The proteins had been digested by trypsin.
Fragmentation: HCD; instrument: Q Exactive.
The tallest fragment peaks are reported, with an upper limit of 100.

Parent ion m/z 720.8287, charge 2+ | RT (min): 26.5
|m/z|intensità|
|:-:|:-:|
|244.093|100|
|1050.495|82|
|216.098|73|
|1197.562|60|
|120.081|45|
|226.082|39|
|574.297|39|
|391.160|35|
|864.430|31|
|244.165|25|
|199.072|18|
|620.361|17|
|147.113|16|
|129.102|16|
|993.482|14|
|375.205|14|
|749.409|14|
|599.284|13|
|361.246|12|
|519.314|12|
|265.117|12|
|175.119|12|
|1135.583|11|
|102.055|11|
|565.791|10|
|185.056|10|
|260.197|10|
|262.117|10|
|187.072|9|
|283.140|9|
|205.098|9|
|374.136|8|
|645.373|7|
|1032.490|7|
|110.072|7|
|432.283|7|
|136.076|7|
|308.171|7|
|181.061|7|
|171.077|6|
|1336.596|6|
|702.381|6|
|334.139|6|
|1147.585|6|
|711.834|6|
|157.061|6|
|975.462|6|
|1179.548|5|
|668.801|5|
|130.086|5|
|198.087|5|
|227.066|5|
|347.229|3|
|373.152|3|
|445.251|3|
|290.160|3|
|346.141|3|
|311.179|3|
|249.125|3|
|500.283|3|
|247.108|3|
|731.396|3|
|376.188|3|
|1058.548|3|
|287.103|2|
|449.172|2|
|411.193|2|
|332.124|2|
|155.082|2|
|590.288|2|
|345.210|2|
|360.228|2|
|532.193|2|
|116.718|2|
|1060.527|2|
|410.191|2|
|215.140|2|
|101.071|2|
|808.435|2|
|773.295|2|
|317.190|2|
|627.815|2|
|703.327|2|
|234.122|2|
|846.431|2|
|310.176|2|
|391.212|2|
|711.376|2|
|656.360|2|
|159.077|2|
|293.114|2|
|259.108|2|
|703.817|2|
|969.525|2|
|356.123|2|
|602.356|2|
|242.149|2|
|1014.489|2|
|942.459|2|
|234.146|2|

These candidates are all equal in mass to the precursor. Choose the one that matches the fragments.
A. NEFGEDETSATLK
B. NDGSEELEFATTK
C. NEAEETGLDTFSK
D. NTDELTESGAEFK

Answer: A

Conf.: almost certain
Assigned peaks:
m/z 102.055: imm. E
m/z 120.081: imm. F
m/z 129.102: y1-H2O
m/z 130.086: y1-NH3
m/z 147.113: y1
m/z 159.077: SA internal
m/z 187.072: GE internal
m/z 205.098: FG internal
m/z 215.140: TL internal
m/z 216.098: a2
m/z 226.082: b2-H2O
m/z 227.066: b2-NH3
m/z 244.093: b2
m/z 260.197: y2
m/z 334.139: EFG internal
m/z 361.246: y3
m/z 373.152: b3-H2O
m/z 374.136: b3-NH3
m/z 375.205: y7^2
m/z 391.160: b3
m/z 432.283: y4
m/z 519.314: y5
m/z 599.284: y11^2
m/z 602.356: y6-H2O
m/z 620.361: y6
m/z 731.396: y7-H2O
m/z 749.409: y7
m/z 864.430: y8
m/z 975.462: y9-H2O
m/z 993.482: y9
m/z 1032.490: y10-H2O
m/z 1050.495: y10
m/z 1179.548: y11-H2O
m/z 1197.562: y11